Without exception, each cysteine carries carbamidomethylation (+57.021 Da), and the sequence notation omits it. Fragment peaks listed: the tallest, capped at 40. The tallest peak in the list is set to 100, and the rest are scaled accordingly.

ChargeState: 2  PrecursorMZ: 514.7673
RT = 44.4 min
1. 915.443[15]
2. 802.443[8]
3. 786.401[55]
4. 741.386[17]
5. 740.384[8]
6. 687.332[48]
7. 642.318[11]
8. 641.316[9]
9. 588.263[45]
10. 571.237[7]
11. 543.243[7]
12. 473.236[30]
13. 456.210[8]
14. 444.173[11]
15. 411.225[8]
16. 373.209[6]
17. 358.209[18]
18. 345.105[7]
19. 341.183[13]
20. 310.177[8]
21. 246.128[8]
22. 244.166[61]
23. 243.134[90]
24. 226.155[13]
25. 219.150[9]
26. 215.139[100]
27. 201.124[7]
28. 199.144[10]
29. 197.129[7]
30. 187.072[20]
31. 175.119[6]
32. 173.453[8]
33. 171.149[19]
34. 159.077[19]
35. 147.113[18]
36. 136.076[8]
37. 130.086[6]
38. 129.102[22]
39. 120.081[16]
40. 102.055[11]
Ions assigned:
| m/z | ion |
|---|---|
| 215.139 | a2 |
| 243.134 | b2 |
| 244.166 | y2 |
| 786.401 | y7 |
| 687.332 | y6 |
| 588.263 | y5 |
| 473.236 | y4 |
| 129.102 | y1-H2O |
| 171.149 | internal VV-CO |
| 147.113 | y1 |
| 358.209 | y3 |
| 915.443 | y8 |
| 341.183 | y3-NH3 |
| 226.155 | y2-H2O |
| 102.055 | imm(E) |
| 444.173 | internal VDDN |
| 199.144 | internal VV |
| 456.210 | y4-NH3 |
| 571.237 | y5-NH3 |
| 345.105 | internal DDN |
| 130.086 | y1-NH3 |
Best hit: LEVVDDNPK, 99%
Theoretical neutral mass: 1027.5186 Da; Mass error: +1.4 ppm; Cleavages seen: 8 of 8; Organism: Fusobacterium nucleatum; Precursor neutral mass: 1027.520 Da; Stretches of unproven order: none

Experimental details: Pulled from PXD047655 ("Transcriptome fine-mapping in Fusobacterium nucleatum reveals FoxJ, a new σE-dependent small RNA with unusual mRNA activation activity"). Sampled organism(s): Fusobacterium nucleatum subsp. nucleatum ATCC 23726. Sample conditions: strain: ATCC 23726; material: cells; genome: NZ_CP028109.1. The enzyme used for digestion was trypsin. MS/MS on Orbitrap Fusion, fragmentation by HCD.